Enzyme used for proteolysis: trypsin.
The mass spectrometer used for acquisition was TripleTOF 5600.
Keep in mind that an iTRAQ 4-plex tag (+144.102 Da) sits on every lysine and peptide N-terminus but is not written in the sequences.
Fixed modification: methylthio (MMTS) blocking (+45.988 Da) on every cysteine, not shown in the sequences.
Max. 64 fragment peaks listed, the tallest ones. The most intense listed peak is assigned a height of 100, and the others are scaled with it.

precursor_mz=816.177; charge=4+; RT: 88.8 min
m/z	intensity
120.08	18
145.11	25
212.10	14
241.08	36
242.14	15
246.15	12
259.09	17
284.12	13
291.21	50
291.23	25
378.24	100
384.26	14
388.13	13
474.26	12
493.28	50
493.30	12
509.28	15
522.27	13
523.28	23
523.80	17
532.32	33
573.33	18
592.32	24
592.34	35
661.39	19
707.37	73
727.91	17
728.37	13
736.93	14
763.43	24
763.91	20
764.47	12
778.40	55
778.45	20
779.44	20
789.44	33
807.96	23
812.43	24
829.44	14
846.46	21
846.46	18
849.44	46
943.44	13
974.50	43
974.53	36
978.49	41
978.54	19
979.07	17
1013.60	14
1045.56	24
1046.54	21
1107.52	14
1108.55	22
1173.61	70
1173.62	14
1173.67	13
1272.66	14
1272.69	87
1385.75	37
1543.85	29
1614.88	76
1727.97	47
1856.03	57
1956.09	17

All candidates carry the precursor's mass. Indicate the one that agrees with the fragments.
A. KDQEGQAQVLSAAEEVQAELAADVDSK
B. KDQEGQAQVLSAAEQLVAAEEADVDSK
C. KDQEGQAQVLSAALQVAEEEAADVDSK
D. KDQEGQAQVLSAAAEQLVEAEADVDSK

Answer: C
b and y ions matched: 17 for A, 17 for B, 21 for C and 18 for D.

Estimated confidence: very strong
Peak annotations: 291.21 (y1) | 378.24 (y2) | 493.28 (y3) | 592.34 (y4) | 707.37 (y5) | 778.40 (y6) | 849.44 (y7) | 978.49 (y8) | 1107.52 (y9) | 789.44 (b4) | 846.46 (b5) | 974.50 (b6) | 1045.56 (b7) | 523.28 (b7^2) | 1173.61 (b8) | 1272.69 (b9) | 1385.75 (b10) | 1543.85 (b12) | 1614.88 (b13) | 1727.97 (b14) | 1856.03 (b15) | 829.44 (b5-17) | 727.91 (b11-18^2) | 763.43 (b12-18^2) | 763.91 (b12-17^2)